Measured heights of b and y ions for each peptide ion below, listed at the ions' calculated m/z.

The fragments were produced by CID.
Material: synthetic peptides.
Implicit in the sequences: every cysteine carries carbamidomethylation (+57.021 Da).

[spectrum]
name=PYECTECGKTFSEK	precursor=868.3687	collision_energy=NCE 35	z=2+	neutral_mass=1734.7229
Ion m/z|Rel. Int.|ion
261.123|224|b(2)
276.155|46|y(2)
363.187|335|y(3)
390.166|549|b(3)
478.729|46|y(8)++
510.256|434|y(4)
543.250|72|y(9)++
550.197|177|b(4)
611.304|650|y(5)
613.744|36|b(10)++
651.244|205|b(5)
673.789|236|y(11)++
730.795|87|b(12)++
738.311|690|y(12)++
739.398|307|y(6)
780.287|433|b(6)
795.316|345|b(13)++
796.420|686|y(7)
819.842|621|y(13)++
940.318|236|b(7)
956.451|958|y(8)
997.339|81|b(8)
1085.493|576|y(9)
1125.434|625|b(9)
1186.541|716|y(10)
1226.482|183|b(10)
1346.572|999|y(11)
1373.550|435|b(11)
1460.582|138|b(12)
1475.614|275|y(12)
1589.625|203|b(13)
1638.677|42|y(13)

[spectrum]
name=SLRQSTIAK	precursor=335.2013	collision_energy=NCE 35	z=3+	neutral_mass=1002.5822
Ion m/z|Rel. Int.|ion
109.579|1|y(2)++
147.113|109|y(1)
166.121|18|y(3)++
179.116|9|b(3)++
201.123|129|b(2)
216.644|27|y(4)++
218.150|109|y(2)
243.145|116|b(4)++
260.160|24|y(5)++
286.661|80|b(5)++
331.234|11|y(3)
337.185|1|b(6)++
357.224|20|b(3)
393.727|160|b(7)++
402.240|999|y(7)++
429.246|25|b(8)++
432.282|121|y(4)
458.782|96|y(8)++
485.283|42|b(4)
519.314|52|y(5)
572.315|20|b(5)
647.372|3|y(6)
673.363|15|b(6)
786.447|1|b(7)

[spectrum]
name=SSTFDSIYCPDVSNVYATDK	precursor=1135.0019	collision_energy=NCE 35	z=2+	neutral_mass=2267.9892
Ion m/z|Rel. Int.|ion
363.187|17|y(3)
423.187|6|b(4)
434.225|36|y(4)
538.214|33|b(5)
556.267|2|y(10)++
597.288|115|y(5)
625.246|11|b(6)
696.356|19|y(6)
738.330|55|b(7)
766.340|6|y(13)++
810.399|46|y(7)
822.882|2|y(14)++
866.398|43|y(15)++
897.431|205|y(8)
901.394|82|b(8)
996.500|52|y(9)
1061.424|171|b(9)
1091.486|4|y(19)++
1111.527|28|y(10)
1158.477|3|b(10)
1208.579|999|y(11)
1273.504|17|b(11)
1368.610|620|y(12)
1372.573|72|b(12)
1459.605|16|b(13)
1531.673|626|y(13)
1573.647|10|b(14)
1644.757|55|y(14)
1672.716|87|b(15)
1731.789|67|y(15)
1835.779|36|b(16)
1846.816|28|y(16)
1906.816|25|b(17)
1993.885|1|y(17)

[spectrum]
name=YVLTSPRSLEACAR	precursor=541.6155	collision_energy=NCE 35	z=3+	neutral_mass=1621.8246
Ion m/z|Rel. Int.|ion
175.119|1|y(1)
239.116|1|y(4)++
246.156|1|y(2)
263.139|119|b(2)
360.179|2|y(6)++
376.223|23|b(3)
403.695|1|y(7)++
406.187|2|y(3)
409.232|2|b(7)++
477.224|20|y(4)
477.271|20|b(4)
481.745|5|y(8)++
509.290|6|b(9)++
530.272|67|y(9)++
564.303|6|b(5)
573.788|80|y(10)++
573.811|80|b(10)++
606.266|8|y(5)
609.330|1|b(11)++
624.312|196|y(11)++
661.356|1|b(6)
680.854|999|y(12)++
689.345|1|b(12)++
719.350|2|y(6)
724.864|2|b(13)++
730.388|23|y(13)++
806.383|1|y(7)
904.489|1|b(8)
962.484|1|y(8)
1017.573|1|b(9)

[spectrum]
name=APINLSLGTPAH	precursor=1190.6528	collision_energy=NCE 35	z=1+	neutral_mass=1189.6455
Ion m/z|Rel. Int.|ion
396.224|88|b(4)
425.214|117|y(4)
482.236|318|y(5)
509.308|332|b(5)
595.320|400|y(6)
596.340|118|b(6)
682.352|676|y(7)
709.424|310|b(7)
766.446|127|b(8)
795.436|324|y(8)
867.493|789|b(9)
909.479|999|y(9)
964.546|102|b(10)
1022.563|603|y(10)
1035.583|618|b(11)
1119.616|126|y(11)

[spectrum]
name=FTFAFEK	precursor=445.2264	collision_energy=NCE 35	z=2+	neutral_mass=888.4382
Ion m/z|Rel. Int.|ion
147.113|8|y(1)
249.123|344|b(2)
276.155|9|y(2)
321.168|26|y(5)++
371.692|4|y(6)++
396.192|8|b(3)
423.224|44|y(3)
467.229|12|b(4)
494.261|95|y(4)
614.297|6|b(5)
641.329|999|y(5)
742.377|106|y(6)
743.340|43|b(6)

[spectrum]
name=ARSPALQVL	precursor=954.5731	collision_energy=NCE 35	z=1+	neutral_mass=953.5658
Ion m/z|Rel. Int.|ion
315.178|176|b(3)
359.229|41|y(3)
412.230|43|b(4)
472.313|25|y(4)
483.267|88|b(5)
543.350|15|y(5)
596.352|387|b(6)
640.403|260|y(6)
724.410|526|b(7)
727.435|145|y(7)
823.478|999|b(8)
883.536|74|y(8)

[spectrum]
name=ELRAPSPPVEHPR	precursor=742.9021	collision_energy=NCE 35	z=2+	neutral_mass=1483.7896
Ion m/z|Rel. Int.|ion
243.134|4|b(2)
272.172|31|y(2)
327.682|6|b(6)++
376.208|1|b(7)++
399.235|75|b(3)
409.231|158|y(3)
416.227|41|y(7)++
424.735|12|b(8)++
470.272|45|b(4)
474.269|7|b(9)++
508.270|9|y(9)++
538.273|16|y(4)
543.788|12|y(10)++
567.325|6|b(5)
607.320|33|b(11)++
621.839|38|y(11)++
637.342|14|y(5)
654.357|46|b(6)
655.846|25|b(12)++
678.381|999|y(12)++
734.394|719|y(6)
751.410|5|b(7)
831.447|99|y(7)
848.462|8|b(8)
918.479|18|y(8)
947.531|53|b(9)
1015.532|202|y(9)
1076.573|244|b(10)
1086.569|153|y(10)
1213.632|79|b(11)
1242.670|3|y(11)
1310.685|19|b(12)
1355.754|1|y(12)

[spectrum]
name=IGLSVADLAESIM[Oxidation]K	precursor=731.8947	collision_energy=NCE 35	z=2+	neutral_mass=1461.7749
Ion m/z|Rel. Int.|ion
284.197|23|b(3)
294.148|79|y(2)
371.229|34|b(4)
407.232|75|y(3)
461.731|1|y(8)++
470.297|76|b(5)
494.264|365|y(4)
497.250|7|y(9)++
541.334|40|b(6)
546.784|6|y(10)++
590.300|15|y(11)++
623.307|300|y(5)
646.842|57|y(12)++
656.361|99|b(7)
675.353|27|y(13)++
694.344|408|y(6)
769.445|76|b(8)
807.428|224|y(7)
840.483|96|b(9)
922.455|520|y(8)
969.525|123|b(10)
993.492|999|y(9)
1056.557|27|b(11)
1092.561|200|y(10)
1169.641|12|b(12)
1179.593|257|y(11)
1292.677|14|y(12)
1316.677|54|b(13)
1349.698|28|y(13)

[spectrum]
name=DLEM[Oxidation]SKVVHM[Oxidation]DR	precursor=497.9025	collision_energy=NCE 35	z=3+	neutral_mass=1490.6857
Ion m/z|Rel. Int.|ion
175.119|84|y(1)
219.094|1|y(3)++
229.118|125|b(2)
287.624|68|y(4)++
290.146|13|y(2)
337.158|54|y(5)++
358.161|37|b(3)
360.665|12|b(6)++
386.692|60|y(6)++
410.199|25|b(7)++
437.181|89|y(3)
450.740|31|y(7)++
459.734|510|b(8)++
494.256|2|y(8)++
505.196|16|b(4)
528.263|65|b(9)++
567.773|220|y(9)++
574.240|205|y(4)
592.228|48|b(5)
601.781|69|b(10)++
632.295|999|y(10)++
659.294|141|b(11)++
673.309|82|y(5)
688.837|77|y(11)++
720.323|37|b(6)
772.377|26|y(6)
819.392|102|b(7)
900.472|3|y(7)
918.460|40|b(8)
987.504|2|y(8)

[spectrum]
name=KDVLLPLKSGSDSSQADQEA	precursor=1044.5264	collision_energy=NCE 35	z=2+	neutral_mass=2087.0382
Ion m/z|Rel. Int.|ion
343.198|24|b(3)
347.156|21|y(3)
456.282|70|b(4)
462.183|7|y(4)
526.329|5|b(10)++
533.220|19|y(5)
569.366|541|b(5)
627.359|11|b(12)++
655.279|4|y(13)++
661.279|25|y(6)
666.419|20|b(6)
714.391|8|b(14)++
748.311|34|y(7)
760.347|51|y(15)++
778.420|44|b(15)++
779.503|121|b(7)
813.938|70|b(16)++
835.343|145|y(8)
871.452|287|b(17)++
907.598|154|b(8)
922.965|34|y(18)++
935.481|255|b(18)++
950.370|18|y(9)
980.479|35|y(19)++
994.630|60|b(9)
1000.003|679|b(19)++
1037.402|1|y(10)
1051.651|14|b(10)
1094.423|41|y(11)
1138.683|46|b(11)
1181.455|131|y(12)
1253.710|323|b(12)
1309.550|106|y(13)
1340.742|60|b(13)
1422.634|24|y(14)
1427.774|68|b(14)
1519.687|999|y(15)
1555.833|99|b(15)
1626.870|74|b(16)
1632.771|133|y(16)
1741.897|156|b(17)
1745.855|40|y(17)
1844.924|35|y(18)
1869.955|1|b(18)
1959.951|15|y(19)

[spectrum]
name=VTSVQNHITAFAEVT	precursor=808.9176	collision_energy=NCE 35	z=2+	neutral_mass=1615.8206
Ion m/z|Rel. Int.|ion
288.155|1|b(3)
348.177|51|y(3)
387.224|5|b(4)
419.214|73|y(4)
440.238|2|b(8)++
490.762|8|b(9)++
494.759|2|y(9)++
515.282|7|b(5)
526.280|5|b(10)++
551.780|1|y(10)++
566.282|63|y(5)
599.814|61|b(11)++
615.809|4|y(11)++
629.325|7|b(6)
635.333|83|b(12)++
637.319|33|y(6)
665.344|7|y(12)++
699.854|993|b(13)++
708.859|18|y(13)++
738.367|31|y(7)
749.388|999|b(14)++
759.383|5|y(14)++
766.384|13|b(7)
851.451|13|y(8)
879.468|62|b(8)
980.516|140|b(9)
988.510|9|y(9)
1051.553|205|b(10)
1102.553|17|y(10)
1198.621|406|b(11)
1230.611|17|y(11)
1269.659|258|b(12)
1329.680|2|y(12)
1398.701|124|b(13)
1416.712|4|y(13)
1497.770|1|b(14)

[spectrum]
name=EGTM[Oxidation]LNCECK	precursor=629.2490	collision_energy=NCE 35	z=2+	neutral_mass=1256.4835
Ion m/z|Rel. Int.|ion
187.071|11|b(2)
288.119|14|b(3)
307.143|256|y(2)
355.633|4|y(5)++
412.175|2|y(6)++
435.154|35|b(4)
436.186|153|y(3)
485.693|117|y(7)++
536.217|129|y(8)++
548.238|60|b(5)
564.728|72|y(9)++
596.217|592|y(4)
662.281|35|b(6)
710.260|999|y(5)
822.312|30|b(7)
823.344|517|y(6)
951.355|38|b(8)
970.379|65|y(7)
1071.427|4|y(8)
1111.385|44|b(9)

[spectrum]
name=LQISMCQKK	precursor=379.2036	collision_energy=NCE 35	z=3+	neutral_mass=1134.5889
Ion m/z|Rel. Int.|ion
138.108|1|y(2)++
147.113|13|y(1)
202.137|2|y(3)++
242.150|201|b(2)
275.208|2|y(2)
282.152|4|y(4)++
347.672|27|y(5)++
355.234|19|b(3)
391.188|142|y(6)++
403.266|7|y(3)
442.266|6|b(4)
447.730|999|y(7)++
495.249|5|b(8)++
511.760|158|y(8)++
563.297|10|y(4)
573.307|3|b(5)
694.337|10|y(5)
733.337|1|b(6)
781.370|10|y(6)
861.396|1|b(7)
894.454|1|y(7)